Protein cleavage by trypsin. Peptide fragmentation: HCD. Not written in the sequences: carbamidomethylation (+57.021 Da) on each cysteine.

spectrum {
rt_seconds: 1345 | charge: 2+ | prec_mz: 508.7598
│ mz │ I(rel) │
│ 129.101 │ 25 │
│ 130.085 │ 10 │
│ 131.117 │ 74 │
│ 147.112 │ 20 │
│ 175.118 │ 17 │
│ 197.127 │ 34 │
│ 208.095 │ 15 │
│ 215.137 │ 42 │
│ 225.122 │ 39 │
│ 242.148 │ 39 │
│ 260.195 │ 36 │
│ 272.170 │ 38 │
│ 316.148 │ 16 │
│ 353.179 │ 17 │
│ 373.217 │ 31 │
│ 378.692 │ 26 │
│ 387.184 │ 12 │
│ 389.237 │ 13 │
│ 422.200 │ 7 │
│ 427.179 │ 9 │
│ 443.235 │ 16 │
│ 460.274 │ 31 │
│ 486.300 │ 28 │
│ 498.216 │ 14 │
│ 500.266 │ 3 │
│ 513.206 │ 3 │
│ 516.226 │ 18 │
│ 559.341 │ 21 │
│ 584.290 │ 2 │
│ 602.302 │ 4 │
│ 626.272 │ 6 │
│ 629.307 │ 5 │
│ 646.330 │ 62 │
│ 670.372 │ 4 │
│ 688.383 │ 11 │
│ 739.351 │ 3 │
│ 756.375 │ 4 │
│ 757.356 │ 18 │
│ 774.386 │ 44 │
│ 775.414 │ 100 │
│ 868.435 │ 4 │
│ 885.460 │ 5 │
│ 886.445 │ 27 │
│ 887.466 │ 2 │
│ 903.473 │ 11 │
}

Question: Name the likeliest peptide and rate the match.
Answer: ELQCLTPR
Est. probability: 99%

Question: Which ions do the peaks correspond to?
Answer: 175.118 (y1), 215.137 (a2), 225.122 (b2-H2O), 272.170 (y2), 353.179 (b3-H2O), 373.217 (y3), 378.692 (y6-H2O(2+)), 486.300 (y4), 513.206 (b4-H2O), 629.307 (y5-NH3), 646.330 (y5), 756.375 (y6-H2O), 757.356 (y6-NH3), 774.386 (y6), 887.466 (y7)

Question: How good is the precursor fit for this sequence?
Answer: Calc. m/z 508.7633, error -6.9 ppm.

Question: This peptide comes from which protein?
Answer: FACT complex subunit SSRP1 (SSRP1, Q08945), residues 204 to 211.

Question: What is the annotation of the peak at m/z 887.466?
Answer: The peak at m/z 887.466 belongs to y7, i.e. the last 7 residues (LQCLTPR), charge 1+.

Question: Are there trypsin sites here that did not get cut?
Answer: None were missed.